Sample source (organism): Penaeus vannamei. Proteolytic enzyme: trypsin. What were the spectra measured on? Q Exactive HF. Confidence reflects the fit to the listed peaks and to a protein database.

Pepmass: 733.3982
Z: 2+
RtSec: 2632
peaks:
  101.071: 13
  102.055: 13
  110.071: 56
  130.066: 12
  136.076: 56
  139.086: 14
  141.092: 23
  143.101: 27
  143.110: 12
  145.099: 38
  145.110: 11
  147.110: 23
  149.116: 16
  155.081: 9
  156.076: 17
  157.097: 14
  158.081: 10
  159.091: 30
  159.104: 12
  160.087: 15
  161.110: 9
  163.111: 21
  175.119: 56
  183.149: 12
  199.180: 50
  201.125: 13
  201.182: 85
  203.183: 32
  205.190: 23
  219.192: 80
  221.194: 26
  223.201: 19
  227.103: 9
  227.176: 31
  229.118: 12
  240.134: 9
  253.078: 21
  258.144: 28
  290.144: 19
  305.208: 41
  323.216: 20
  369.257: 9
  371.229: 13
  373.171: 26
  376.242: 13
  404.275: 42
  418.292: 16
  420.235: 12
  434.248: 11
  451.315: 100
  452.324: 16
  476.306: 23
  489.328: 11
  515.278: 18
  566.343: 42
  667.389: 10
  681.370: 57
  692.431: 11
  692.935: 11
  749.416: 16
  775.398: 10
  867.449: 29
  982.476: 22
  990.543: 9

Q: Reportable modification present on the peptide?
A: Yes. To be listed: an iTRAQ 8-plex tag on K10.

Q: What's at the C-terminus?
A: Lysine, i.e. K.

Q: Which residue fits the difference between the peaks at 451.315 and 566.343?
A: The observed gap, 115.028, agrees with the residue mass of aspartate (D), 115.027.

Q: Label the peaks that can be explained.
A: imm. W (159.091), a2 (199.180), b2 (227.176), int LSG-H2O (240.134), int LSG (258.144), b4 (371.229), int SGLD (373.171), y1 (451.315), y2 (566.343), y3 (681.370), y4 (867.449), y5 (982.476)

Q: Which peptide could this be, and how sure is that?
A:
  LLSGLDWDDK(+304.21) (very high)

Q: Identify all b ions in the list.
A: b2 and b4.

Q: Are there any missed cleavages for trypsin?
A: The peptide contains none.